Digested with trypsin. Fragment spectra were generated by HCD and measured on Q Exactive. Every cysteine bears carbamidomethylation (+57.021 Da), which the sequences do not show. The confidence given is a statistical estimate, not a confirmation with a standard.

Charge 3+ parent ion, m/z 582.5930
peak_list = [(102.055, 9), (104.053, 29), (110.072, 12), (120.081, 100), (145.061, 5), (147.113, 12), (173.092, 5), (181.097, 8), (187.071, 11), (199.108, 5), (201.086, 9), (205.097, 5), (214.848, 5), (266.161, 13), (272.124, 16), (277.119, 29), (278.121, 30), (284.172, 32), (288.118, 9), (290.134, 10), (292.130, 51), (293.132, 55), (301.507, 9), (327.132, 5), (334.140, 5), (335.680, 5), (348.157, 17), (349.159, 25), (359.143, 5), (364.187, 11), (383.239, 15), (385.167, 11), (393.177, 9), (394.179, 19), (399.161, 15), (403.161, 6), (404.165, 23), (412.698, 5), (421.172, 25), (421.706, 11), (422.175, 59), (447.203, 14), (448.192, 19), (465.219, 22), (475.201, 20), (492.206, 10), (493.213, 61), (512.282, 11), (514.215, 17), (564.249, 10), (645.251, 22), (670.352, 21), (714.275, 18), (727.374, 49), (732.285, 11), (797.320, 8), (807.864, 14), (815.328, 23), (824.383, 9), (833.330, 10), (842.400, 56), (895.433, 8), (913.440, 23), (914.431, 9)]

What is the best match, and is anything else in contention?
MPTEGESTADGSAEVHK
Probability: 99%

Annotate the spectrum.
102.055: Imm-E; 104.053: Imm-M; 110.072: Imm-H; 147.113: y1; 266.161: y2-H2O; 284.172: y2; 288.118: internal-TEG; 335.680: y6²⁺; 364.187: y7²⁺; 383.239: y3; 412.698: y8-H2O²⁺; 421.706: y8²⁺; 512.282: y4; 514.215: internal-PTEGE; 645.251: b6; 670.352: y6; 714.275: b7-H2O; 727.374: y7; 732.285: b7; 807.864: y16²⁺; 815.328: b8-H2O; 824.383: y8-H2O; 833.330: b8; 842.400: y8; 895.433: y9-H2O; 913.440: y9

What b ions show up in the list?
b6, b7 and b8.

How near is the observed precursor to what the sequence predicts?
Calculated m/z 582.5931 implies an error of -0.1 ppm.

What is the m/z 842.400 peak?
The peak at m/z 842.400 is the ion y8, which here means the last 8 residues (DGSAEVHK), charge 1+.